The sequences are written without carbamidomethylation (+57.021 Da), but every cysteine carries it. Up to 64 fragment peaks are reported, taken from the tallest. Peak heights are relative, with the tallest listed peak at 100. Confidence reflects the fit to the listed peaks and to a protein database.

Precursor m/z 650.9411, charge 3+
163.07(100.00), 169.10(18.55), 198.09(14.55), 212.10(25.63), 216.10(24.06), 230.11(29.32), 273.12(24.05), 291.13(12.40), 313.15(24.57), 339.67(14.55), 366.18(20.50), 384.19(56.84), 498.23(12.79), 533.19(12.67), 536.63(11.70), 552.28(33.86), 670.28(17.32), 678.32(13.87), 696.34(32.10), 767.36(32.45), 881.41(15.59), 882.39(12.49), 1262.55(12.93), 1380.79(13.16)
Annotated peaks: {"y2": 163.07, "y3": 291.13, "b2": 169.10, "b4": 384.19, "b6": 552.28, "b8": 696.34, "b9": 767.36, "b10": 881.41, "y3-H2O": 273.12, "b4-H2O": 366.18, "b8-H2O": 678.32, "internal NT-H2O": 198.09, "internal PN": 212.10, "internal NT": 216.10, "internal QT": 230.11, "internal PNT": 313.15, "internal PASGAN": 498.23}
Sequence: APNTPASGANGDGSM[+15.9949]SQTQSG - fairly confident
Modifications: oxidation on M15
Elemental formula: C74H119N25O35S
Monoisotopic mass: 1949.8021 Da
Precursor mass error: -0.3 ppm
Matched intensity: 84%
Cleavages seen: 8 of 20
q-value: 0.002
Taxon: Achromobacter lyticus
Neutral mass: 1949.801 Da
Peptide ends: one end was not made by the enzyme

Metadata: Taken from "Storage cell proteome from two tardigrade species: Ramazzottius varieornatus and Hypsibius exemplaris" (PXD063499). The study covers Ramazzottius varieornatus and Hypsibius exemplaris. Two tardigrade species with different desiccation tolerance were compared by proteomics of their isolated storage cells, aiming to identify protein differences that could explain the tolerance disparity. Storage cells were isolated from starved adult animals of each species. Experimental condition: material: storage cells; treatment: starved 48 h. The proteins were cleaved with trypsin. Acquisition details: instrument Orbitrap Exploris 480, fragmentation HCD.